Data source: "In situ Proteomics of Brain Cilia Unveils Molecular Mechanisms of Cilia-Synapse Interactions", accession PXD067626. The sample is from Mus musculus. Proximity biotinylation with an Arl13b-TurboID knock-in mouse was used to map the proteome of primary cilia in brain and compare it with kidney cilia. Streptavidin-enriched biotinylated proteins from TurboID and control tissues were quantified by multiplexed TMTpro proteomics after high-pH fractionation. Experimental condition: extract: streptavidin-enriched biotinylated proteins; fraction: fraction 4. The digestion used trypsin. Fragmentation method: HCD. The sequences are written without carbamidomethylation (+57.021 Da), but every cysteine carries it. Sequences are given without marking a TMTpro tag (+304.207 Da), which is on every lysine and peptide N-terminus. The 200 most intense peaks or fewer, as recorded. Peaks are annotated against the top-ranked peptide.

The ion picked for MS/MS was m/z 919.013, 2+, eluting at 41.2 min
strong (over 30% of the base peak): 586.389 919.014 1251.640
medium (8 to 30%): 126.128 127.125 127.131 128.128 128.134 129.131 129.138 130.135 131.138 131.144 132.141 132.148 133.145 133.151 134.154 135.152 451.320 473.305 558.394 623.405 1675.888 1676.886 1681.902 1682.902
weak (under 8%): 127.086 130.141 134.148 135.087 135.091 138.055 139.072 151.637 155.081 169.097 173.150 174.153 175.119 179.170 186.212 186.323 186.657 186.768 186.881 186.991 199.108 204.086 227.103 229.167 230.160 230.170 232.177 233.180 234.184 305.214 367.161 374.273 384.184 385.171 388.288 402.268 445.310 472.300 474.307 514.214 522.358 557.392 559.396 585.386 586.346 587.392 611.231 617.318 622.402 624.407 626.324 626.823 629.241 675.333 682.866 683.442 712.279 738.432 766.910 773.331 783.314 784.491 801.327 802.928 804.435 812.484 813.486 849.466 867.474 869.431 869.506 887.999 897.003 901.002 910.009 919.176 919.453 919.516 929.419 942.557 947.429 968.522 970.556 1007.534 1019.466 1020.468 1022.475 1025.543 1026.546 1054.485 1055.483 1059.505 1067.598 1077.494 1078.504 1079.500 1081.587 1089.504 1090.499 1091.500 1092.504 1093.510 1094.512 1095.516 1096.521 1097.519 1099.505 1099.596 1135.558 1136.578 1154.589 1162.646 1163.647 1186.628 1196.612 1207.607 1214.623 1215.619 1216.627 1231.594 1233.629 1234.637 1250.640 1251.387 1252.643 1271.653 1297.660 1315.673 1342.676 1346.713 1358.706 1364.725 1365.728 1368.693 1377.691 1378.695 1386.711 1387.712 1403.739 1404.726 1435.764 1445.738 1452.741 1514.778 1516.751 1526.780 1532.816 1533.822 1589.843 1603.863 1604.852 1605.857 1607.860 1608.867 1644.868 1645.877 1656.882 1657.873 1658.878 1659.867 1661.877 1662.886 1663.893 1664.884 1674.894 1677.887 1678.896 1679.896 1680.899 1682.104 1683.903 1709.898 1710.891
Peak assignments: y_1 = 451.32 | y_2 = 522.36 | y_3 = 623.41 | y_4 = 738.43 | y_5 = 867.47 | y_6 = 968.52 | y_7 = 1025.54 | y_8 = 1154.59 | y_9 = 1251.64 | y_9(2+) = 626.32 | y_10 = 1364.73 | y_10(2+) = 682.87 | y_11 = 1435.76 | b_1 = 402.27 | b_2 = 473.31 | b_3 = 586.39 | b_4 = 683.44 | b_5 = 812.48 | b_6 = 869.51 | b_7 = 970.56 | b_8 = 1099.60 | b_9 = 1214.62 | b_10 = 1315.67 | b_11 = 1386.71 | y_5-18 = 849.47 | y_7-18 = 1007.53 | y_8-18 = 1136.58 | y_9-18 = 1233.63 | y_9-18(2+) = 617.32 | y_10-18 = 1346.71 | b_8-18 = 1081.59 | b_9-18 = 1196.61 | b_10-18 = 1297.66 | b_11-18 = 1368.69 | a_1 = 374.27 | a_2 = 445.31 | a_3 = 558.39 | a_5 = 784.49 | a_7 = 942.56 | a_9 = 1186.63 | a_11 = 1358.71 | parent-18(2+) = 910.01 | parent(2+) = 919.01 | PE-28 internal = 199.11 | PE internal = 227.10 | PEGT internal = 385.17 | PEGTE internal = 514.21 | PEGTED internal = 629.24 | intact tag = 305.21 | reporter = 126.13 | reporter = 127.13 | reporter = 127.13 | reporter = 128.13 | reporter = 128.13 | reporter = 129.13 | reporter = 129.14 | reporter = 130.14 | reporter = 130.14 | reporter = 131.14 | reporter = 131.14 | reporter = 132.14 | reporter = 132.15 | reporter = 133.15 | reporter = 133.15 | reporter = 134.15 | reporter = 134.15 | reporter = 135.15 | b_2 13C = 474.31 | a_3 13C = 559.40 | b_3 13C = 587.39 | y_3 13C = 624.41 | y_9(2+) 13C = 626.82 | b_5 13C = 813.49 | parent(2+) 13C = 919.52 | y_7 13C = 1026.55 | b_9 13C = 1215.62 | b_9 13C2 = 1216.63 | y_9-18 13C = 1234.64 | y_9 13C = 1252.64 | y_10 13C = 1365.73 | b_11 13C = 1387.71
Proposed sequence: PALPEGTEDTAK - 99%
Modifications: only the fixed ones
Elemental formula: C68[13C]14H135N15[15N]4O27
Calculated mass: 1836.0126 Da
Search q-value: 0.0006
Species: Mus musculus
Neutral mass: 1836.011 Da